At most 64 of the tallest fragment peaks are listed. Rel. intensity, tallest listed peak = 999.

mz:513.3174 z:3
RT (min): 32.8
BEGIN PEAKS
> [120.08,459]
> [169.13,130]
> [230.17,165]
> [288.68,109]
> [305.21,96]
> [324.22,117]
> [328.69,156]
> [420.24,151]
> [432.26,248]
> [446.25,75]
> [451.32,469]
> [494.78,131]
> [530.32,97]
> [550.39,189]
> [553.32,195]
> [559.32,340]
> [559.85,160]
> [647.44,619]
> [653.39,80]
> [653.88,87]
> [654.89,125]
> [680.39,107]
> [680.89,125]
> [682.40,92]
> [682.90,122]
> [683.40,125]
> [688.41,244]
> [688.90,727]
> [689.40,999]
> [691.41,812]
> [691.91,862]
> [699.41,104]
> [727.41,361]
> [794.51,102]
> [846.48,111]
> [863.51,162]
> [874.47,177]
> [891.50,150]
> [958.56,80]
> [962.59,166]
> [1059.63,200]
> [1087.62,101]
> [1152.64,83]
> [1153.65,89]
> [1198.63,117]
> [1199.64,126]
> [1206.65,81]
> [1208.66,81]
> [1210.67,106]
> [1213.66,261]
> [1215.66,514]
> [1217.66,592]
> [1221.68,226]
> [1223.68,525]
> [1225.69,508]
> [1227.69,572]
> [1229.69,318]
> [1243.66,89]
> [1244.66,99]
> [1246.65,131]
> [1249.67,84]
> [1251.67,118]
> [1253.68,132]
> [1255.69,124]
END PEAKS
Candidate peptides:
1) (+304.21)-DRPAFPVK(+304.21), probability 0.99
Calculated mass: 1536.9273 Da; Mass error: +2.0 ppm; Share of listed intensity explained: 30%; Bonds covered: 6 of 7; Protein: Chromatin assembly factor 1 subunit A (CHAF1A, Q13111); Species: Homo sapiens; Observed mass: 1536.930 Da; Residues whose order the peaks leave open: P3-A4
Assignments: 451.32 -> y1; 550.39 -> y2; 647.44 -> y3; 324.22 -> y3(2+); 794.51 -> y4; 962.59 -> y6; 559.85 -> y7(2+); 420.24 -> b1; 288.68 -> b2(2+); 891.50 -> b5; 446.25 -> b5(2+); 494.78 -> b6(2+); 1087.62 -> b7; 559.32 -> b2-NH3; 328.69 -> b3-NH3(2+); 727.41 -> b4-NH3; 874.47 -> b5-NH3; 863.51 -> a5; 1059.63 -> a7; 120.08 -> immonium F; 305.21 -> intact tag

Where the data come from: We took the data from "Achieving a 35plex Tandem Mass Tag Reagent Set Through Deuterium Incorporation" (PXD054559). The sample analysed here came from Homo sapiens. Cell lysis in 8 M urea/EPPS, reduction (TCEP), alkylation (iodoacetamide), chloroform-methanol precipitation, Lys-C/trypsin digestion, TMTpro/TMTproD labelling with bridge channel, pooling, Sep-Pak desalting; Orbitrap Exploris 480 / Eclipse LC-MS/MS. The sample: material: cells. The protease used was trypsin. Acquired with HCD fragmentation.